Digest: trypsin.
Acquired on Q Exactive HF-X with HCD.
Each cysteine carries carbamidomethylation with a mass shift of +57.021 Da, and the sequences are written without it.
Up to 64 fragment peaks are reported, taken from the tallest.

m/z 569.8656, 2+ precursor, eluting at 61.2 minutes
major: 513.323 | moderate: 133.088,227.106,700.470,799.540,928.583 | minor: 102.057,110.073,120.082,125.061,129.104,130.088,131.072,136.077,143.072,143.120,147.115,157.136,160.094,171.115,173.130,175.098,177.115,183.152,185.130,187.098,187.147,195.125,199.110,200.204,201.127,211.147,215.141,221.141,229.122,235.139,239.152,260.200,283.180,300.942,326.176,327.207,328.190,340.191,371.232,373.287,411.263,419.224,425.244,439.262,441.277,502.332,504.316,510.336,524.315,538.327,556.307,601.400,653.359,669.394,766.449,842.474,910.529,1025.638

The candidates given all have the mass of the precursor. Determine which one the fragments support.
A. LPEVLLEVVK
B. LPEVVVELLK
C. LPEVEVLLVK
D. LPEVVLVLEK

Option B. A count of matched b and y ions gives 9 for A, 15 for B, 9 for C and 11 for D.

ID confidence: 0.99
Fragment ions: 102.057 E immonium, 129.104 y1-H2O, 130.088 y1-NH3, 147.115 y1, 183.152 a2, 199.110 internal PE-CO, 201.127 internal EV-CO, 211.147 b2, 227.106 internal PE, 229.122 internal EV, 260.200 y2, 326.176 internal PEV, 328.190 internal EVV, 340.191 b3, 373.287 y3, 411.263 a4, 425.244 internal PEVV, 439.262 b4, 441.277 internal VVEL, 502.332 y4, 504.316 y9-H2O++, 510.336 a5, 513.323 y9++, 524.315 internal PEVVV, 538.327 b5, 601.400 y5, 653.359 internal PEVVVE, 700.470 y6, 766.449 b7, 799.540 y7, 928.583 y8, 1025.638 y9